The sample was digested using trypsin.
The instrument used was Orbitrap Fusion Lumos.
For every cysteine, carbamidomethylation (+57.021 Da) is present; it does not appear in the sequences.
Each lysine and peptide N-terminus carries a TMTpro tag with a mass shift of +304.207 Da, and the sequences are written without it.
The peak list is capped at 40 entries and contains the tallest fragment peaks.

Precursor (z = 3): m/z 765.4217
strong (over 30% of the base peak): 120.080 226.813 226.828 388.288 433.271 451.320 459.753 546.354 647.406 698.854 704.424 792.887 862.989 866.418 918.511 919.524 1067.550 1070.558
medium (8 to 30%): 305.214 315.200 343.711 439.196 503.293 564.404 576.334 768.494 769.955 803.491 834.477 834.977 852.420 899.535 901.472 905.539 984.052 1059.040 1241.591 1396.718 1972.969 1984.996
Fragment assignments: 433.271 b2 | 546.354 b3 | 647.406 b4 | 704.424 b5 | 803.491 b6 | 918.511 b7 | 769.955 b10²⁺ | 834.477 b11²⁺ | 862.989 b12²⁺ | 919.524 b13²⁺ | 439.196 y3-H2O | 120.080 imm F | 305.214 intact tag | 834.977 b11²⁺ M+1
Match: GAITGVDTSKEGLQFY (almost certain, 99%)
PTMs: only the fixed ones
Chemical formula: C91[13C]14H166N20[15N]4O32
Precursor mass error: -0.8 ppm
Bond coverage: 10 of 15
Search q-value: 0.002
Measured neutral mass: 2293.243 Da
Order not fixed by the main ion series: G1-A2, T8-K10, Q14-Y16